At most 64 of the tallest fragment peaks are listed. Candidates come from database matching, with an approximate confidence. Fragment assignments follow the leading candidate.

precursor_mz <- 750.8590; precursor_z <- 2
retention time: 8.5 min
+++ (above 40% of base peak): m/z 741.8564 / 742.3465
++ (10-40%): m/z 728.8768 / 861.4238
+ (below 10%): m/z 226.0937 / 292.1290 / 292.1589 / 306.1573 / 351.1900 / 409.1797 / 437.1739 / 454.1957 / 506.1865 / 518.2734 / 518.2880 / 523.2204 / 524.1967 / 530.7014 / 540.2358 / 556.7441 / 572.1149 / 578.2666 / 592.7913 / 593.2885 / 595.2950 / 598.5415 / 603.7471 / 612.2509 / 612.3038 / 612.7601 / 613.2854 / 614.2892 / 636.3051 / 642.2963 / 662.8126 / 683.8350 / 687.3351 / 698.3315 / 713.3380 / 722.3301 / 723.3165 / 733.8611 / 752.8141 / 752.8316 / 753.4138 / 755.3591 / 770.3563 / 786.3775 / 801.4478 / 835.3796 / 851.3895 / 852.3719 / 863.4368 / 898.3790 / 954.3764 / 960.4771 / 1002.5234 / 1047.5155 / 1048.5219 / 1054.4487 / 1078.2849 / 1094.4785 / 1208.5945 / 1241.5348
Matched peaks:
437.1739 b_4-17
454.1957 b_4
518.2734 y_4
523.2204 b_5-18
524.1967 b_5-17
556.7441 b_10(2+)
592.7913 y_10(2+)
612.2509 b_11-18(2+)
612.7601 b_11-17(2+)
636.3051 y_11(2+)
741.8564 prec-18(2+)
742.3465 prec-17(2+)
851.3895 b_8-18
852.3719 b_8-17
861.4238 y_7
960.4771 y_8
1047.5155 y_9
1048.5219 y_9 M+1
1094.4785 b_10-18
1241.5348 b_11
First choice: QTSHSVTQNEELK [99%]
PTMs: none
Formula: C61H101N19O25
Calculated mass: 1499.7216 Da
Mass error: -12.1 ppm
Cleavages seen: 8 of 12
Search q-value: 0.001
Precursor neutral mass: 1499.703 Da
Termini: one end was not made by the enzyme
Order taken from the database: Q1-T2, T7-N9, L12-K13

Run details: Recorded for this sample: organism: Macaca fascicularis; material: sperm. Digestion: trypsin. Acquired on timsTOF Pro.